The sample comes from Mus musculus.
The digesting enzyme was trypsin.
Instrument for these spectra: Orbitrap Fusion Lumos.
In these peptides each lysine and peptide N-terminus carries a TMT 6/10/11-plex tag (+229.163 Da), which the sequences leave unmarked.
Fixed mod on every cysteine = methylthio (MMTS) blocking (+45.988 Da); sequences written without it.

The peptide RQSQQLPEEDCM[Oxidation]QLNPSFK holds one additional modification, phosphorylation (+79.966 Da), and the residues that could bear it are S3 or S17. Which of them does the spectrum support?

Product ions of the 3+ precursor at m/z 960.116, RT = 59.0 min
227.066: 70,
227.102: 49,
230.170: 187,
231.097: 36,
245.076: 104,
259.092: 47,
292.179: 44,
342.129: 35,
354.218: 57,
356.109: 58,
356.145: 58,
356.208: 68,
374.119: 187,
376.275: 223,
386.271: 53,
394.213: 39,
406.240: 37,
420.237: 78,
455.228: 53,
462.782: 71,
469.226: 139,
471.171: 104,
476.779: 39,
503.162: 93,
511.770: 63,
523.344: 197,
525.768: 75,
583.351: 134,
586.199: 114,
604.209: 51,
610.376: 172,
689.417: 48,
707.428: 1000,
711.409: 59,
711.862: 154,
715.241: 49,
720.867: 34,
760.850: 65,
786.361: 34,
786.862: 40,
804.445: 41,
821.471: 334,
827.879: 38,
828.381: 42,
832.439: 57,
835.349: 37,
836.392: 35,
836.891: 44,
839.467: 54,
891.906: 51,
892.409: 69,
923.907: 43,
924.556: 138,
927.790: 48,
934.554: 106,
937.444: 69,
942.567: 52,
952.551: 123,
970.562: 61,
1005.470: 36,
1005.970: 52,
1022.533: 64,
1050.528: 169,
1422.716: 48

The site is S3, that is, RQS[Phospho]QQLPEEDCM[Oxidation]QLNPSFK. Localization to S3 is in line with y3 at 610.376, y4 at 707.428 and y5 at 821.471; localization to S17 is not.

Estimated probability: 0.99
Fragment assignments:
707.428	y4
821.471	y5
376.275	y1
523.344	y2
230.170	whole tag
374.119	int. EED
610.376	y3
1050.528	b6
711.862	b10-H3PO4++
469.226	b5++
583.351	b3-H3PO4
952.551	b6-H3PO4
934.554	y6
245.076	int. ED
471.171	int. PEED
420.237	b5-H3PO4++
525.768	b6++
227.066	int. ED-H2O
937.444	b5
356.208	b4-H3PO4++
760.850	b10++
1022.533	a6
711.409	b4-H3PO4
356.145	int. PEE
356.109	int. EED-H2O
354.218	y4++
839.467	b5-H3PO4
386.271	b1
227.102	int. PE
689.417	y4-H2O
1422.716	b10-H3PO4
259.092	int. EE
292.179	b3-H3PO4++
923.907	b13-H3PO4++
804.445	y5-NH3
786.862	b11-H3PO4++ iso1
476.779	b6-H3PO4++
835.349	b11++
231.097	int. EE-CO
786.361	b11-H3PO4++